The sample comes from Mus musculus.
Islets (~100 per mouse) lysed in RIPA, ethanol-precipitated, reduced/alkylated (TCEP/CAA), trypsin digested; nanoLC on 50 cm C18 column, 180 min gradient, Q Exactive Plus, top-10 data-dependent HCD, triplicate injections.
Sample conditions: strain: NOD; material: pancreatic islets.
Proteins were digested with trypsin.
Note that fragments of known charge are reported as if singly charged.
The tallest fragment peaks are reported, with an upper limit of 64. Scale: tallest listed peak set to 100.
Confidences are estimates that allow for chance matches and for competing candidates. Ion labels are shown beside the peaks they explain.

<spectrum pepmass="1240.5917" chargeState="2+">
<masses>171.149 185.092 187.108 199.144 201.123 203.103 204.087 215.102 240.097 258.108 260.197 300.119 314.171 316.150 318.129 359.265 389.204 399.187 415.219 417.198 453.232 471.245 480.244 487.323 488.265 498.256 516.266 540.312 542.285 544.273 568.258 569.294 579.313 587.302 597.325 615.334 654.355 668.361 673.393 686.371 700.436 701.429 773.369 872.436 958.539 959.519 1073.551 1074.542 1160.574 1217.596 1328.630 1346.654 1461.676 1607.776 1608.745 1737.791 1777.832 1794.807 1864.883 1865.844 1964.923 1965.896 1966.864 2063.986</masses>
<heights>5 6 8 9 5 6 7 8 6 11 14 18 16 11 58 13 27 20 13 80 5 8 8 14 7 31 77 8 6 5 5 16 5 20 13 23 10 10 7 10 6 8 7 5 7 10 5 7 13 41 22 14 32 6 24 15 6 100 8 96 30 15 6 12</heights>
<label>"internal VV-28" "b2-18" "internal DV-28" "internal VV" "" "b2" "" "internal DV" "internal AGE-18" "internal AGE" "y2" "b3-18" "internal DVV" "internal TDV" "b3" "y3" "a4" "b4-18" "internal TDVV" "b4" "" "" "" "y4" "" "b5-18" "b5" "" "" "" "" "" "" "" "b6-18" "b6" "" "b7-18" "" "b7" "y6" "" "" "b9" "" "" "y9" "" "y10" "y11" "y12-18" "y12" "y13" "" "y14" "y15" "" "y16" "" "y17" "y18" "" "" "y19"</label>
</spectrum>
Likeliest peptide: TTDVVVAGEFDQ(deam)GSDEENVQVLK
Posterior probability: 99%
Chemical formula: C105H166N26O43 | Precursor mass error: +3.5 ppm | Explained intensity: 82% | Bonds covered: 17 of 22 | Protein match: Chymotrypsinogen B (Ctrb1, Q9CR35) | Residues: 80-102 | Species: Mus musculus | Measured neutral mass: 2479.169 Da | Stretches of unproven order: D15-E17, N18-V19, L22-K23